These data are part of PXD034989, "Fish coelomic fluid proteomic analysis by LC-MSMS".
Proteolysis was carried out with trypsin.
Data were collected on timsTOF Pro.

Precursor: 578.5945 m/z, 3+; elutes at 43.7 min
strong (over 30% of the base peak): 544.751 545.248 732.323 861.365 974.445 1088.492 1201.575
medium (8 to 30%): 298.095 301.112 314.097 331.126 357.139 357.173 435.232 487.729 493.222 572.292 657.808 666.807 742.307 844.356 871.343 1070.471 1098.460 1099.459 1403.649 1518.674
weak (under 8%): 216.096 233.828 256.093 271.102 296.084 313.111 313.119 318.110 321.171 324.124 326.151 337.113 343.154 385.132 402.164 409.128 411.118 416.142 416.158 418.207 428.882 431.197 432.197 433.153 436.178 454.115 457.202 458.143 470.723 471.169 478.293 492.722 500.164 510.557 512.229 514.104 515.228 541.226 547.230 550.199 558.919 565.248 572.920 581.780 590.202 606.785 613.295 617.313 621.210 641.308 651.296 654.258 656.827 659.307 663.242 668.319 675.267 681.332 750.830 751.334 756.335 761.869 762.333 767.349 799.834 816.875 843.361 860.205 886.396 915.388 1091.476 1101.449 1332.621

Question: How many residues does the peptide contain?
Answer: The peptide is 14 residues long.

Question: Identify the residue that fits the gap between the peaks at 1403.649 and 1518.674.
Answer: A gap of 115.025 fits aspartate (D), residue mass 115.027.

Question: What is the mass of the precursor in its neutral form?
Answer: With 1.00728 as the proton mass, (m/z − 1.00728) × 3 = 1732.762 Da.

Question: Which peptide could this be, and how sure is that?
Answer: TNDAMINIEC[Carbamidomethyl]HYPR
Match confidence: 99%
Also possible: nothing close

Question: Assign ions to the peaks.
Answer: y3 435.232, y4 572.292, y5 732.323, y6 861.365, y7 974.445, y7^2 487.729, y8 1088.492, y8^2 544.751, y9 1201.575, y10 1332.621, y10^2 666.807, y11 1403.649, y12 1518.674, y13^2 816.875, b2 216.096, b3 331.126, b4 402.164, y3-17 418.207, y6-18 843.361, y8-18 1070.471, y10-18^2 657.808, y12-18^2 750.830, y12-17^2 751.334, b3-18 313.111, b3-17 314.097, b4-17 385.132, b7-18 742.307, precursor-17^3 572.920, internal C[Carbamidomethyl]H 298.095, internal NDA 301.112, internal DAM 318.110, internal DAMI 431.197, internal EC[Carbamidomethyl]HY 590.202

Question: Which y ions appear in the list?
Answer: y3, y4, y5, y6, y7, y8, y9, y10, y11, y12 and y13.

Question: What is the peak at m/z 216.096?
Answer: Assignment for m/z 216.096: b2, i.e. the first 2 residues (TN), charge 1+.

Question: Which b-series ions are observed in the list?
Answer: b2, b3 and b4.

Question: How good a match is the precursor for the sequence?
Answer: Against the calculated m/z of 578.5960, the error is -2.6 ppm.